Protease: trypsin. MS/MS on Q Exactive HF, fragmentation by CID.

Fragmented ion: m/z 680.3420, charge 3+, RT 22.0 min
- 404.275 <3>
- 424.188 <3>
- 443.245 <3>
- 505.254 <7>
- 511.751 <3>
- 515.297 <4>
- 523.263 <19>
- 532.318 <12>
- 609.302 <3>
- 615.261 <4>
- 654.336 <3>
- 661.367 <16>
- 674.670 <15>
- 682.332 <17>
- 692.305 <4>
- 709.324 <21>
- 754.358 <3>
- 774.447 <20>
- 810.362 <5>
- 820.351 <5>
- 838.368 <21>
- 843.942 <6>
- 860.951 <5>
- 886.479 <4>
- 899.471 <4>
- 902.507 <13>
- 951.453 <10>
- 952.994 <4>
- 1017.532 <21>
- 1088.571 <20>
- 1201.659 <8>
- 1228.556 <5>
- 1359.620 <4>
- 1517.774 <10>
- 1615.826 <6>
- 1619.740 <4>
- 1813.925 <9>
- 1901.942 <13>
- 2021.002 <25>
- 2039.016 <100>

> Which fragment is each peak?
424.188	b4
443.245	y7-17^2+
505.254	b5-18
511.751	b9^2+
515.297	y4-17
523.263	b5
532.318	y4
661.367	y5
674.670	precursor-17^3+
692.305	b6-17
709.324	b6
754.358	b13^2+
774.447	y6
820.351	b7-18
838.368	b7
843.942	y14^2+
902.507	y7
951.453	b8
1017.532	y8
1088.571	y9
1201.659	y10
1615.826	y13
1901.942	y16
2039.016	precursor

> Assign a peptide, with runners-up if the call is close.
HSQAVE[Carbamidomethyl]ELADQLEQTKR (85%)

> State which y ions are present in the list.
y4, y5, y6, y7, y8, y9, y10, y13, y14 and y16.

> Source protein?
Myosin-9 (Myh9, Q8VDD5), residues 1194 to 1210.

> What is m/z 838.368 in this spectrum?
m/z 838.368 = b7; the first 7 residues (HSQAVEE), charge 1+.